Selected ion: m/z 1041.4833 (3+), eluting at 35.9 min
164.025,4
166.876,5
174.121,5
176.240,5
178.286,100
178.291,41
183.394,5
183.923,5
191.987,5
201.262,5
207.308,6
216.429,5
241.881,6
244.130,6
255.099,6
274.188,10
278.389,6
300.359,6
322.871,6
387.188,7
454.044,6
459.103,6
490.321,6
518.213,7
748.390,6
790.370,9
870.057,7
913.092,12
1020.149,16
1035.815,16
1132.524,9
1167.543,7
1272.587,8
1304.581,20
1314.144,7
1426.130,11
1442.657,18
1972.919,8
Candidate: ATVDKPC(+57.02)PVNM(+15.99)TNHVYFNLDGEQSDVR
Chance of being right: 0.90
Molecular formula: C132H204N38O46S2
Calculated monoisotopic mass: 3121.4233 Da
Error: +1.5 ppm
Intensity explained: 28%
Backbone bonds with an ion: 6 of 26
From protein: Aldose 1-epimerase (galM, P0A9C3)
Protein positions: 162-188
Precursor neutral mass: 3121.428 Da
Ion assignments: 274.188 = y2, 387.188 = b4, 790.370 = y7, 1020.149 = prec-CH4SO^3, 1035.815 = prec-NH3^3, 1132.524 = y10, 1272.587 = y22-CH4SO^2, 1304.581 = y22^2, 1442.657 = y12, 1972.919 = b17-H2O

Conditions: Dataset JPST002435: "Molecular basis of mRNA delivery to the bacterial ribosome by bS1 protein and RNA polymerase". Derived from Escherichia coli. Sample conditions: fraction: peptide SEC fraction 7. The proteins were cleaved with trypsin. MS/MS on Orbitrap Fusion Lumos, fragmentation by HCD.